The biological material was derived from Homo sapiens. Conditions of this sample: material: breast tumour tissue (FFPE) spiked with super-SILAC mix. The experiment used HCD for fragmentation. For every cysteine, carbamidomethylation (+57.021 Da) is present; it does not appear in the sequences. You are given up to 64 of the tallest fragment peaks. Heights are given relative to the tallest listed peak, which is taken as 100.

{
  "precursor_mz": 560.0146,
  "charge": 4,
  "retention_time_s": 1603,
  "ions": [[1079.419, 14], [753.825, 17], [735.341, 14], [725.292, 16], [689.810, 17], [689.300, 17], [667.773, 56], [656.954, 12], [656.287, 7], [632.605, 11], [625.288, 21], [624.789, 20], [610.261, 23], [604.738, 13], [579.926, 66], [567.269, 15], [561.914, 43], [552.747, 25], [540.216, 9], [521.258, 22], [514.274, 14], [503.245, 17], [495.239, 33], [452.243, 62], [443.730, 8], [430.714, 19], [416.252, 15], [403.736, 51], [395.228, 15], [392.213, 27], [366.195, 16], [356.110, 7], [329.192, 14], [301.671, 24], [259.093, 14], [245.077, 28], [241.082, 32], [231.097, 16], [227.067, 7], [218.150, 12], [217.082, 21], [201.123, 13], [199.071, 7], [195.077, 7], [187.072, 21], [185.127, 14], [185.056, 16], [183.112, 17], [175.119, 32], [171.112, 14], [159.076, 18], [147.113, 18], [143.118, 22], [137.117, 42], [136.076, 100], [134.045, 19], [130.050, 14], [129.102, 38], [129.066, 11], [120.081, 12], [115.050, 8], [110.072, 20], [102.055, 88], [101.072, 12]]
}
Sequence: RIAYQRN(+0.98)DDDEEEAARER, very strong
Modified residues: deamidation on N7 | Formula: C89H141N31O37 | Calculated mass: 2236.0105 Da | Mass error: +8.4 ppm | Share of listed intensity explained: 42% | Protein match: Caldesmon (CALD1, Q05682) | Order not fixed by the main ion series: R1-R6, A14-E17
Fragment assignments:
  175.119 y1
  301.671 y5^2
  366.195 y6^2
  430.714 y7^2
  495.239 y8^2
  552.747 y9^2
  610.261 y10^2
  667.773 y11^2
  725.292 y12^2
  452.243 b7^2
  567.269 b9^2
  624.789 b10^2
  689.300 b11^2
  753.825 b12^2
  514.274 y4-17
  443.730 b7-17^2
  101.072 imm(Q)
  102.055 imm(E)
  136.076 imm(Y)
  625.288 b10^2+i